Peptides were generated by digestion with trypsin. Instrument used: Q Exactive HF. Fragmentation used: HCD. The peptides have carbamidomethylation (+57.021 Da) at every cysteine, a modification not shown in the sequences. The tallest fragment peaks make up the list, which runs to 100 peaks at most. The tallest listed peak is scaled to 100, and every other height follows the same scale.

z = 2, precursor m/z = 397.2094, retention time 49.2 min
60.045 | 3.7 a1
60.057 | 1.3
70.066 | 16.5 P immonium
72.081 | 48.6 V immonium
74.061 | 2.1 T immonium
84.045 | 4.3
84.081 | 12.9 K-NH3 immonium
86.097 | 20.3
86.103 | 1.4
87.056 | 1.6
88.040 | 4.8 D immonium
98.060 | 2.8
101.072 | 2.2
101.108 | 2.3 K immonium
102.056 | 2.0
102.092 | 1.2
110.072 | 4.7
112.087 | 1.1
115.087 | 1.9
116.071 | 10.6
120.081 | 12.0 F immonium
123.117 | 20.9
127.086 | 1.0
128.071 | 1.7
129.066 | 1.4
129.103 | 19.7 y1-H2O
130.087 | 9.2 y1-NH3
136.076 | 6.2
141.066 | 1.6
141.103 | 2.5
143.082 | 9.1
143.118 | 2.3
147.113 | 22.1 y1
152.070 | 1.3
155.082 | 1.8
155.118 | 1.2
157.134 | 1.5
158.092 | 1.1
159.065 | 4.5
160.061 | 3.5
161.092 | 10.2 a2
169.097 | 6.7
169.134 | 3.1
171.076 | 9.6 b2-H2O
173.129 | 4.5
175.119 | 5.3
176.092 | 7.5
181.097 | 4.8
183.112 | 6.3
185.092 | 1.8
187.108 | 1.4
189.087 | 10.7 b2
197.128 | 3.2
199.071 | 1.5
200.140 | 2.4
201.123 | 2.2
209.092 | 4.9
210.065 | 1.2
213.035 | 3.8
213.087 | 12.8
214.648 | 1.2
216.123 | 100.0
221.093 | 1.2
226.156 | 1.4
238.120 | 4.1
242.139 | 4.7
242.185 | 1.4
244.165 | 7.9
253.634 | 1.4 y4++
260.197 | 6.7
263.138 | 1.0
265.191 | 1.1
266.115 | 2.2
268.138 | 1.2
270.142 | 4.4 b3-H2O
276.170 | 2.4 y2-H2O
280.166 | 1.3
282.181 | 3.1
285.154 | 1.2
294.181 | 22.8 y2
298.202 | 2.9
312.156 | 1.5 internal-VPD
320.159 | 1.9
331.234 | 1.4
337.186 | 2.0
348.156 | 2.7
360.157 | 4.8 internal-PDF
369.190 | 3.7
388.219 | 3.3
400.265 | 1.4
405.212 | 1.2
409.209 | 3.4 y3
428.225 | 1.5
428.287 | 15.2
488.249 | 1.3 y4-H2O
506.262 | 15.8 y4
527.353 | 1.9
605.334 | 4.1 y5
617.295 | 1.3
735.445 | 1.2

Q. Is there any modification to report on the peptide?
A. No modification to report.

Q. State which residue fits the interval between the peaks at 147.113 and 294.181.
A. The match is phenylalanine (F): gap 147.068, residue mass 147.068.

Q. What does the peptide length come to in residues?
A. Its length is 7 residues.

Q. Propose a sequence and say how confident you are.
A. STVPDFK
Assignment confidence: very strong

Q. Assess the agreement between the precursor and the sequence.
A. The theoretical value, m/z 397.2082, yields a relative error of +3.1 ppm.

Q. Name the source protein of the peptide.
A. Large ribosomal subunit protein mL52 (CELE_Y95D11A.1, Q9U1P7, Caenorhabditis elegans), residues 22 to 28.

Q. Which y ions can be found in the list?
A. y1, y2, y3, y4 and y5.

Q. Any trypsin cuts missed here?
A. No site was missed.